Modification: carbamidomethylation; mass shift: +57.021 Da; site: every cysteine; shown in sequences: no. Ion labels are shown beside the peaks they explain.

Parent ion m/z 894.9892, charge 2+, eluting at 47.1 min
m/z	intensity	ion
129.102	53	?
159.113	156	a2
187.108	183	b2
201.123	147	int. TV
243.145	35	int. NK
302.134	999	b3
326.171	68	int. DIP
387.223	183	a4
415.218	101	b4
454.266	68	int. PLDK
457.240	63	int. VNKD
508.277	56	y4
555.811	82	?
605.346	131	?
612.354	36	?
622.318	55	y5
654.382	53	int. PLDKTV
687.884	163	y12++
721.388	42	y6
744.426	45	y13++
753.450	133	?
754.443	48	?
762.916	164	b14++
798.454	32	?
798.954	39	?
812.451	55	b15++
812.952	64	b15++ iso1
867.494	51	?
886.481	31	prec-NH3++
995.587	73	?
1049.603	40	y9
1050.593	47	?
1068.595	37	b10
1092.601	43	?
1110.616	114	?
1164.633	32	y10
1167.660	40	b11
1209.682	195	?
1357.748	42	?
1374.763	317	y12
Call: SVDIPLDKTVVNKDVF
How sure: almost certain
Mods: none
Elemental formula: C81H133N19O26
Precursor error: -1.7 ppm
Intensity explained: 74%
Backbone bonds with an ion: 10 of 15
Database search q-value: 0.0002
Organism: Homo sapiens

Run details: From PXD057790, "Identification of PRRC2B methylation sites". The sample was sourced from Homo sapiens. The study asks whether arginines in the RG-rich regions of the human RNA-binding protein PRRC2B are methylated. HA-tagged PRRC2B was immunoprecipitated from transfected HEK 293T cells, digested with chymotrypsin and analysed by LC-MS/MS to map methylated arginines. Conditions of this sample: strain: HEK 293T; extract: chymotrypsin digest. Protein digestion was performed with chymotrypsin. These are HCD spectra acquired on Q Exactive.